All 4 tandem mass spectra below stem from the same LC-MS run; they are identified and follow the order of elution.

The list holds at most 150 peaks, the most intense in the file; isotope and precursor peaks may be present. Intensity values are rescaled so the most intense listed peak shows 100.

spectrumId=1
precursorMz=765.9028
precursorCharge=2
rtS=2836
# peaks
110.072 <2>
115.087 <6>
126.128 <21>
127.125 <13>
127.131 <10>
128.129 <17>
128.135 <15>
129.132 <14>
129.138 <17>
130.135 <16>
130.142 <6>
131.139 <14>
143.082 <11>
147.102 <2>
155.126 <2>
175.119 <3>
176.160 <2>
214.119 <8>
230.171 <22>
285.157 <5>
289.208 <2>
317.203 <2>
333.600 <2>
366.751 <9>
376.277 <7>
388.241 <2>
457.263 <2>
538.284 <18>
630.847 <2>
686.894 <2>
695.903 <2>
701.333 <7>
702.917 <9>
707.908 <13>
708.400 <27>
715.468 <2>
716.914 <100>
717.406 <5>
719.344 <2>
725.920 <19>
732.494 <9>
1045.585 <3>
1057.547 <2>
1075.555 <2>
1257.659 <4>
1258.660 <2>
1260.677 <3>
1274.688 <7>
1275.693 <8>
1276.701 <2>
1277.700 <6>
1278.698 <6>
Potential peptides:
- [+229.1629]-SAS[+79.9663]EDSIRK[+229.1629] | 0.98
Peaks accounted for: 376.277: y1 | 732.494: y4 | 366.751: y4 2+ | 317.203: b1 | 388.241: b2 | 715.468: y4-NH3 | 1045.585: y7-H3PO4 | 457.263: b3-H3PO4 | 701.333: b5-H3PO4 | 1057.547: b8-H3PO4 | 289.208: a1 | 716.914: precursor-H3PO4 2+ | 230.171: cleaved tag | 126.128: reporter | 127.125: reporter | 127.131: reporter | 128.129: reporter | 128.135: reporter | 129.132: reporter | 129.138: reporter | 130.135: reporter | 130.142: reporter | 131.139: reporter

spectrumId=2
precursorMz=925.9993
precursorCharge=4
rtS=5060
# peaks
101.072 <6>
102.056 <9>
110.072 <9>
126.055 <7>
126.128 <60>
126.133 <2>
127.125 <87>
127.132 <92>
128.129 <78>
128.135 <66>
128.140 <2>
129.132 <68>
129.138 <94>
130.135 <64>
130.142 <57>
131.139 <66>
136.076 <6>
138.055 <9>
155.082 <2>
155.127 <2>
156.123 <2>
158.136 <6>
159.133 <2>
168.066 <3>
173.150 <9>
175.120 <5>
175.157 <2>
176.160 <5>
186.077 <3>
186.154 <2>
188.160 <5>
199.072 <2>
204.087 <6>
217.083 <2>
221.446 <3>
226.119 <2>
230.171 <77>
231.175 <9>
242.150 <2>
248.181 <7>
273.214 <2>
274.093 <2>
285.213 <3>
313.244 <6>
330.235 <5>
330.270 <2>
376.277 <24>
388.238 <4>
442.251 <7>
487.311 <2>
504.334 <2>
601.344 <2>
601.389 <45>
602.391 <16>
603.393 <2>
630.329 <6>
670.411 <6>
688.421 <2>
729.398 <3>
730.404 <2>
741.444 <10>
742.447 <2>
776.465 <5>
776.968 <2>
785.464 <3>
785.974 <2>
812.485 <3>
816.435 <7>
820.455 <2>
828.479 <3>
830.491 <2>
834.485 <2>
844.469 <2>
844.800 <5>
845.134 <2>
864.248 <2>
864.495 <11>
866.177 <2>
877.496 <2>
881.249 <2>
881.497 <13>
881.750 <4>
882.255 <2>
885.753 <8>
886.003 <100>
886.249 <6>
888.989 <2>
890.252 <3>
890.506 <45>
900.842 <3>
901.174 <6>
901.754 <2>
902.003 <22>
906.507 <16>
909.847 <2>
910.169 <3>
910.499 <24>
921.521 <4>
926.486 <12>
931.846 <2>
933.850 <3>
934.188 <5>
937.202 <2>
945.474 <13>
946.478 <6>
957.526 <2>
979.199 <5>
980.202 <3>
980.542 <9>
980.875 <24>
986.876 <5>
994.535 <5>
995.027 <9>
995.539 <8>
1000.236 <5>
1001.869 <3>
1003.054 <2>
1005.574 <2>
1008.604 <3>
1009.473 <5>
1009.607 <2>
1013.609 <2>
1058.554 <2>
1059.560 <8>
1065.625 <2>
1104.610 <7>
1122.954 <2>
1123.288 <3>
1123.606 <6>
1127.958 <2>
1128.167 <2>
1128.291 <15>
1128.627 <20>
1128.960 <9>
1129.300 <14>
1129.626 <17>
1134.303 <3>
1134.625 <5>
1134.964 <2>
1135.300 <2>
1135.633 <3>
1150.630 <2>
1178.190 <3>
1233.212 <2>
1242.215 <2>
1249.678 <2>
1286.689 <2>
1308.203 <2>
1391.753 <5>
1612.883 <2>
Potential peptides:
- [+229.1629]-M[+15.9949]ETSVSEIQVETK[+229.1629]DEK[+229.1629]GPVAAS[+79.9663]PQK[+229.1629] | 0.85
- other | 0.15
Peaks accounted for: 376.277: y1 | 504.334: y2 | 601.389: y3 | 1009.473: b7 | 487.311: y2-NH3 | 670.411: y4-H3PO4 | 741.444: y5-H3PO4 | 812.485: y6-H3PO4 | 1008.604: y8-H3PO4 | 1065.625: y9-H3PO4 | 776.465: y11-H3PO4 2+ | 816.435: y11-H2O 2+ | 442.251: b2-CH4SO | 630.329: b4-CH4SO | 729.398: b5-CH4SO | 945.474: b7-CH4SO | 1058.554: b8-CH4SO | 101.072: imm. Q | 102.056: imm. E | 230.171: cleaved tag | 126.128: reporter | 126.133: reporter | 127.125: reporter | 127.132: reporter | 128.129: reporter | 128.135: reporter | 128.140: reporter | 129.132: reporter | 129.138: reporter | 130.135: reporter | 130.142: reporter | 131.139: reporter | 231.175: cleaved tag iso1 | 602.391: y3 iso1 | 603.393: y3 iso2 | 730.404: b5-CH4SO iso1 | 742.447: y5-H3PO4 iso1 | 776.968: y11-H3PO4 2+ iso1 | 946.478: b7-CH4SO iso1 | 1009.607: y8-H3PO4 iso1

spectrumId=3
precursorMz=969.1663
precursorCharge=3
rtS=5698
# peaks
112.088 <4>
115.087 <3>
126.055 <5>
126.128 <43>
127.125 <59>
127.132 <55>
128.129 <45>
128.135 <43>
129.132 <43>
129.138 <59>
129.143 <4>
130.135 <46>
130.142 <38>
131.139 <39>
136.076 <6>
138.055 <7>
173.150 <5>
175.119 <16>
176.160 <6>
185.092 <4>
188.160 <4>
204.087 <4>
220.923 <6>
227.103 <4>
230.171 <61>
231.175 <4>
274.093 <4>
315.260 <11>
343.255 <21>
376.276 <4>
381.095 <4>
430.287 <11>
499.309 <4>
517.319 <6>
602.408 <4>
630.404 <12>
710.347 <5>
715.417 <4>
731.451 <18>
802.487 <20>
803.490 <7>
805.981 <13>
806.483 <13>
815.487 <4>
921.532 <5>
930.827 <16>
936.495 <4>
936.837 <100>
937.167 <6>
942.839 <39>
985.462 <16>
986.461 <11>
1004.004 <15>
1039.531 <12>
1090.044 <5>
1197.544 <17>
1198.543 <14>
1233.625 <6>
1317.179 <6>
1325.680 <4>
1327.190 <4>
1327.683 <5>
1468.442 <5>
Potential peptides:
- [+229.1629]-LSSLTAPVGEK[+229.1629]S[+79.9663]PDSTSPSYSTR | 0.90
Peaks accounted for: 175.119: y1 | 710.347: y6 | 985.462: y9 | 1197.544: y11 | 343.255: b1 | 430.287: b2 | 517.319: b3 | 630.404: b4 | 731.451: b5 | 802.487: b6 | 499.309: b3-H2O | 805.981: b12-H3PO4 2+ | 1090.044: b17-NH3 2+ | 315.260: a1 | 602.408: a4 | 936.495: precursor-H3PO4 3+ | 112.088: imm. R-NH3 | 136.076: imm. Y | 230.171: cleaved tag | 126.128: reporter | 127.125: reporter | 127.132: reporter | 128.129: reporter | 128.135: reporter | 129.132: reporter | 129.138: reporter | 129.143: reporter | 130.135: reporter | 130.142: reporter | 131.139: reporter | 231.175: cleaved tag iso1 | 803.490: b6 iso1 | 806.483: b12-H3PO4 2+ iso1 | 986.461: y9 iso1 | 1198.543: y11 iso1

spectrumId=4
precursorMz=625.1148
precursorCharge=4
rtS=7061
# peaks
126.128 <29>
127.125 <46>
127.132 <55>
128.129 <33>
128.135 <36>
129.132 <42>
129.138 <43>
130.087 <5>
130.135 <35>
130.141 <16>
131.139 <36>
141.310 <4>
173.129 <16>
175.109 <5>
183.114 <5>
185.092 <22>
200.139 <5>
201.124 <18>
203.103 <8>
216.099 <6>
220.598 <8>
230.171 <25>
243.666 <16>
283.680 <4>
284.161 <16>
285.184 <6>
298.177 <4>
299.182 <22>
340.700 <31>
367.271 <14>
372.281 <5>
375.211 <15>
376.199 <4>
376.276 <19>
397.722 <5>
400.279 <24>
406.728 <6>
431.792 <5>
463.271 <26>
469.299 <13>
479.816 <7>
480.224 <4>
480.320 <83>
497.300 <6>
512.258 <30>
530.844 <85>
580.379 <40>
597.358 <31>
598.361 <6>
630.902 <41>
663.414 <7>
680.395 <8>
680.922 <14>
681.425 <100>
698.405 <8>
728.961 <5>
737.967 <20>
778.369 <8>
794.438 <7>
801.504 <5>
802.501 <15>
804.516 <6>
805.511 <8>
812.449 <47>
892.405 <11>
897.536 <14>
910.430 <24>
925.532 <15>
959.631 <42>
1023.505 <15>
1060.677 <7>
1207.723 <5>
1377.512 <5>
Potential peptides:
- [+229.1629]-GIS[+79.9663]QTNLITTVTPEK[+229.1629]K[+229.1629] | 0.99
Peaks accounted for: 376.276: y1 | 367.271: y2 2+ | 431.792: y3 2+ | 959.631: y4 | 480.320: y4 2+ | 1060.677: y5 | 530.844: y5 2+ | 580.379: y6 2+ | 630.902: y7 2+ | 681.425: y8 2+ | 737.967: y9 2+ | 400.279: b2 | 910.430: b6 | 1023.505: b7 | 728.961: y9-H2O 2+ | 469.299: b3-H3PO4 | 597.358: b4-H3PO4 | 698.405: b5-H3PO4 | 778.369: b5-H2O | 812.449: b6-H3PO4 | 925.532: b7-H3PO4 | 372.281: a2 | 173.129: int(TV-CO) | 175.109: int(TT-CO) | 183.114: int(TV-H2O) | 185.092: int(TT-H2O) | 201.124: int(TV) | 203.103: int(TT) | 216.099: int(TN) | 298.177: int(VTP) | 230.171: cleaved tag | 126.128: reporter | 127.125: reporter | 127.132: reporter | 128.129: reporter | 128.135: reporter | 129.132: reporter | 129.138: reporter | 130.135: reporter | 130.141: reporter | 131.139: reporter | 598.361: b4-H3PO4 iso1

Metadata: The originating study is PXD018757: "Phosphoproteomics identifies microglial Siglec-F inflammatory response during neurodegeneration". Source organism: Mus musculus. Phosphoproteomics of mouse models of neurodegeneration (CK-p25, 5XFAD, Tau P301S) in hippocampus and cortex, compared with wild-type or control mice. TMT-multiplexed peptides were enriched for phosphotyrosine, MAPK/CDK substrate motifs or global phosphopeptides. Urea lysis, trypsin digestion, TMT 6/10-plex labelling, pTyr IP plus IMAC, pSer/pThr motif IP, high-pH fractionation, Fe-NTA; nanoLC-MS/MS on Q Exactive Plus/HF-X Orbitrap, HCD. The sample: method: TMT labelled, phosphopeptide enrichment, LC-MS/MS. Proteolytic enzyme: trypsin. Peptide fragmentation: HCD.